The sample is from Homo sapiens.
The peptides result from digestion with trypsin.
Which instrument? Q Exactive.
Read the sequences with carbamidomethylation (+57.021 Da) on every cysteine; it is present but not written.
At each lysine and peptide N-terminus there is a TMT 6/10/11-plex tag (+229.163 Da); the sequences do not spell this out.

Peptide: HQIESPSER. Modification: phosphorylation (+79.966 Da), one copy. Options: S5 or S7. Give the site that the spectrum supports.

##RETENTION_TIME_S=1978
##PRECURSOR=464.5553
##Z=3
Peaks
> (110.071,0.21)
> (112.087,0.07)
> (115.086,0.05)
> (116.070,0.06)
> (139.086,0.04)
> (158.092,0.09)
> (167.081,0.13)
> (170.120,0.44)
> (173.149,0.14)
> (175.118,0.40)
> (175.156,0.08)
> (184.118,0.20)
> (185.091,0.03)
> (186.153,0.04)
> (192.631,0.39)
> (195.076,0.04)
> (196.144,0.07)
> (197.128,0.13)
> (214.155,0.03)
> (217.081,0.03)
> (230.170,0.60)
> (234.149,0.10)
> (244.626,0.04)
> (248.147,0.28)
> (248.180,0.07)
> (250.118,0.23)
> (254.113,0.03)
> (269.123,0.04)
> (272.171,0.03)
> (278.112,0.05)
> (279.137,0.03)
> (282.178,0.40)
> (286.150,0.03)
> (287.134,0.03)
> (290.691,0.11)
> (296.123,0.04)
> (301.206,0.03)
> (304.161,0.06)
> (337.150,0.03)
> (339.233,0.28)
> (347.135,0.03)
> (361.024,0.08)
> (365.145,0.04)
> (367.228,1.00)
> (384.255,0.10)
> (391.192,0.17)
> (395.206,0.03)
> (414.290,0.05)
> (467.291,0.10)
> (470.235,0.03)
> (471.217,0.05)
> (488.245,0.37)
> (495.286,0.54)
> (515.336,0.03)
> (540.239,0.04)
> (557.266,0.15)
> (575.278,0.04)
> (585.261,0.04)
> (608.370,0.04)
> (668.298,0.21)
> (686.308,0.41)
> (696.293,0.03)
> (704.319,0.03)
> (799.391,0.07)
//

Site = S5; peptide = HQIES[Phospho]PSER. The modification must be on S5, not on S7, to fit y4 2+ at 244.626, y3 at 391.192 and y4 at 488.245.

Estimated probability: 0.99
Peak assignments:
- 110.07: imm(H)
- 112.09: imm(R-NH3)
- 158.09: y1-NH3
- 167.08: int(PS-H2O)
- 175.12: y1
- 184.12: b1 2+
- 185.09: int(PS)
- 217.08: int(SE)
- 230.17: intact tag
- 244.63: y4 2+
- 248.15: b2 2+
- 279.14: y5-H3PO4 2+
- 286.15: y2-H2O
- 287.13: y2-NH3
- 304.16: y2
- 339.23: a1
- 367.23: b1
- 391.19: y3
- 467.29: a2
- 470.24: y4-H2O
- 471.22: y4-NH3
- 488.25: y4
- 495.29: b2
- 557.27: y5-H3PO4
- 608.37: b3
- 686.31: y6-H3PO4
- 799.39: y7-H3PO4